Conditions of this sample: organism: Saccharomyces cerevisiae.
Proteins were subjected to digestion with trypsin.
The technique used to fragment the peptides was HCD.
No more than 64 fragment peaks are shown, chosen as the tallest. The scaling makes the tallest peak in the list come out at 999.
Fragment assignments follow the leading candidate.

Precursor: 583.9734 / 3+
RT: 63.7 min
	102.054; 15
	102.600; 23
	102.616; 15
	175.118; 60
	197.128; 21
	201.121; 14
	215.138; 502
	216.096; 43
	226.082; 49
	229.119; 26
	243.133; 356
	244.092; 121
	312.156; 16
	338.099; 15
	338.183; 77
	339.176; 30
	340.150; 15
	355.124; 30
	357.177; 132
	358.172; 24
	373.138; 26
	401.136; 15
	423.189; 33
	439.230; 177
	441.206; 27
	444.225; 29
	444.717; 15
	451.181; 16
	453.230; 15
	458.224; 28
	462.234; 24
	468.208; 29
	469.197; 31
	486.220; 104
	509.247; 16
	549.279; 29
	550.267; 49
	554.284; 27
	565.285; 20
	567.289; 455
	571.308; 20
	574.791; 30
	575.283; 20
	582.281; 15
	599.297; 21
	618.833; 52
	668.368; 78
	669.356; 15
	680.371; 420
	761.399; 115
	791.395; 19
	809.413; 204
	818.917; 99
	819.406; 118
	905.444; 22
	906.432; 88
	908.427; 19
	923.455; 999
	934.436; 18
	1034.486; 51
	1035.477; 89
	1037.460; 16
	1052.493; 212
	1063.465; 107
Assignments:
175.118,y1
618.833,y10^2+
668.368,y11^2+
761.399,y13^2+
818.917,y14^2+
229.119,b2
201.121,a2
102.054,Imm-E
Putative IDs:
1. LN[Deamidated]GEVAERPQHLVMR (0.35)